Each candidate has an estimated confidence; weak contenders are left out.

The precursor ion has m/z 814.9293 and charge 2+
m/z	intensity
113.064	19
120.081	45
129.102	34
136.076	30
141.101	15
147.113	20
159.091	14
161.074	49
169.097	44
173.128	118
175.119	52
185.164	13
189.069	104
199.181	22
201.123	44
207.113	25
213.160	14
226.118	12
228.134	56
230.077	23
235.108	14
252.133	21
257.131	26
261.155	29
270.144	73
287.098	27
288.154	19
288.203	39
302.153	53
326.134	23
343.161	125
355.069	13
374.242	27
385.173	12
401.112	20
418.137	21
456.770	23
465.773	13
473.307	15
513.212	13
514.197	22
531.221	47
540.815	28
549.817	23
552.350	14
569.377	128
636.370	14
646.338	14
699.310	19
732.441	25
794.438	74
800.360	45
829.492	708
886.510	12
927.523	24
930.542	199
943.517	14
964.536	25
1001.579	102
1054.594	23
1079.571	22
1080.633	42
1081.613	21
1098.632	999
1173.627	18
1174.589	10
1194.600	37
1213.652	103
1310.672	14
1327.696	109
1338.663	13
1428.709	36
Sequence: GMINDPATPYPAIIR [very strong]
Formula: C73H117N19O21S
Calculated monoisotopic mass: 1627.8392 Da
Precursor error: +3.0 ppm
Matched intensity: 78%
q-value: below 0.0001
Protein match: Glycoside hydrolase/deacetylase (SMACR_05361, A0A8S8ZJC7)
Location: 191-205
Taxon: Sordaria macrospora
Observed mass: 1627.844 Da
Residues whose order the peaks leave open: G1-M2, P11-I13
Annotated peaks: 136.08 immonium Y | 141.10 internal PA-CO | 161.07 a2 | 169.10 internal PA | 175.12 y1 | 189.07 b2 | 228.13 internal IN | 230.08 internal ND | 252.13 internal PAT-H2O | 270.14 internal PAT | 288.20 y2 | 302.15 b3 | 343.16 internal IND | 385.17 internal DPAT | 456.77 y8-H2O++ | 465.77 y8++ | 513.21 b5-H2O | 514.20 b5-NH3 | 531.22 b5 | 540.82 y10-H2O++ | 549.82 y10++ | 552.35 y5-NH3 | 569.38 y5 | 699.31 b7 | 732.44 y6 | 800.36 b8 | 829.49 y7 | 930.54 y8 | 1001.58 y9 | 1080.63 y10-H2O | 1081.61 y10-NH3 | 1098.63 y10 | 1213.65 y11 | 1310.67 y12-NH3 | 1327.70 y12

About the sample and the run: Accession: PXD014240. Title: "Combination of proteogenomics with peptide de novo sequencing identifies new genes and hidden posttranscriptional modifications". Taxonomy: Sordaria macrospora. The sample: strain: R19027 (wild type); genotype: wild type; genome: PRJNA391581; material: mycelium; time: 7 days; medium: BMM liquid medium; method: trypsin digestion, pH 8. The protease used was trypsin.